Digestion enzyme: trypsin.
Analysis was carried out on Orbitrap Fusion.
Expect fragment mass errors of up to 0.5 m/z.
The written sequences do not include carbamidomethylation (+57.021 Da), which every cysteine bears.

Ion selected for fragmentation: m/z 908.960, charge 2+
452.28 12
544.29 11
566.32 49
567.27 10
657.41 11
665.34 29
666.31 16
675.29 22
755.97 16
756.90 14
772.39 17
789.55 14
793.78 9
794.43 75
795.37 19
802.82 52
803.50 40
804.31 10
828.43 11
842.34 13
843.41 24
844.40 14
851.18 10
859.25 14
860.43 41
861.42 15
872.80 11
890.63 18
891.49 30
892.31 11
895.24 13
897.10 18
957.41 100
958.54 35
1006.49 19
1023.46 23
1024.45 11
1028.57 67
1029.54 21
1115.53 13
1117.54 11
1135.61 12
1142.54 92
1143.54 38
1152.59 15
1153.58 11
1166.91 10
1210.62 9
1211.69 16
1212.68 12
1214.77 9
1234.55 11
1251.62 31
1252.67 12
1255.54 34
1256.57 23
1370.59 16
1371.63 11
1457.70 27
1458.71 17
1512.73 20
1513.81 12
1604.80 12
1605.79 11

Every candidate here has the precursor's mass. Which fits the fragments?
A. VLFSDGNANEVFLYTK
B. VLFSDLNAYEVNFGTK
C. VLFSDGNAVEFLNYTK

B, sequence VLFSDLNAYEVNFGTK.

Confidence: firm, 99%
Fragment annotation:
* 452.28 = y4
* 544.29 = b5-H2O
* 566.32 = y5
* 567.27 = y5 iso1
* 657.41 = b6-H2O
* 665.34 = y6
* 666.31 = y6 iso1
* 675.29 = b6
* 772.39 = b7-NH3
* 789.55 = b7
* 794.43 = y7
* 795.37 = y7 iso1
* 802.82 = y14²⁺
* 842.34 = b8-H2O
* 843.41 = b8-NH3
* 844.40 = b8-NH3 iso1
* 860.43 = b8
* 861.42 = b8 iso1
* 957.41 = y8
* 958.54 = y8 iso1
* 1006.49 = b9-NH3
* 1023.46 = b9
* 1024.45 = b9 iso1
* 1028.57 = y9
* 1029.54 = y9 iso1
* 1135.61 = b10-NH3
* 1142.54 = y10
* 1143.54 = y10 iso1
* 1152.59 = b10
* 1153.58 = b10 iso1
* 1234.55 = b11-NH3
* 1251.62 = b11
* 1252.67 = b11 iso1
* 1255.54 = y11
* 1256.57 = y11 iso1
* 1370.59 = y12
* 1371.63 = y12 iso1
* 1457.70 = y13
* 1458.71 = y13 iso1
* 1512.73 = b13
* 1513.81 = b13 iso1
* 1604.80 = y14
* 1605.79 = y14 iso1